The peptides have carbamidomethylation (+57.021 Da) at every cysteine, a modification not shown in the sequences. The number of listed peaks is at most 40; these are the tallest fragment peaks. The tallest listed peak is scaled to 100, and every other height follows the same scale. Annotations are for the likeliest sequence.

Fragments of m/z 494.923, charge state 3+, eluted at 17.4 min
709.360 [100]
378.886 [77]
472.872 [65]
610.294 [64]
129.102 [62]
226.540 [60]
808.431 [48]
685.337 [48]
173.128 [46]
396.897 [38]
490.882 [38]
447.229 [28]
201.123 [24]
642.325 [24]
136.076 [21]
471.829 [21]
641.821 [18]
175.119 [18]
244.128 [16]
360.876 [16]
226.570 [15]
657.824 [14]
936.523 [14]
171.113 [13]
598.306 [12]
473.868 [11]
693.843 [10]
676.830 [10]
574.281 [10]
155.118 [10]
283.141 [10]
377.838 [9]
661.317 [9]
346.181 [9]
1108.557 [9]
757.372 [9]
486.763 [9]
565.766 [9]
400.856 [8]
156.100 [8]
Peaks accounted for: 709.360 y(6), 610.294 y(5), 808.431 y(7), 685.337 y(13)++, 173.128 a(2), 447.229 y(4), 201.123 b(2), 642.325 y(12)++ M+1, 136.076 immonium Y, 641.821 y(12)++, 175.119 y(1), 244.128 internal DK, 936.523 y(8), 598.306 y(11)++, 676.830 y(13)-NH3++, 346.181 y(3), 757.372 b(8)-NH3
Peptide call: LSSSGDKVVYTNGR
Estimated probability: 99%
Modified residues: none
Elemental formula: C62H103N19O23
Calculated mass: 1481.7474 Da
Cleavages seen: 10 of 13
Order not fixed by the main ion series: S4-D6, N12-G13

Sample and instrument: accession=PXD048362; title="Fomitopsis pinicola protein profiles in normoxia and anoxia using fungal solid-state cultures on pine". Origin (species): Fomitopsis pinicola. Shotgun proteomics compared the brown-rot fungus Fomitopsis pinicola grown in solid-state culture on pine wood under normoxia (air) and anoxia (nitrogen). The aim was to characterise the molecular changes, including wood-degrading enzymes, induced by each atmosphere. The digesting enzyme was trypsin. For these measurements the instrument was Orbitrap Exploris 480.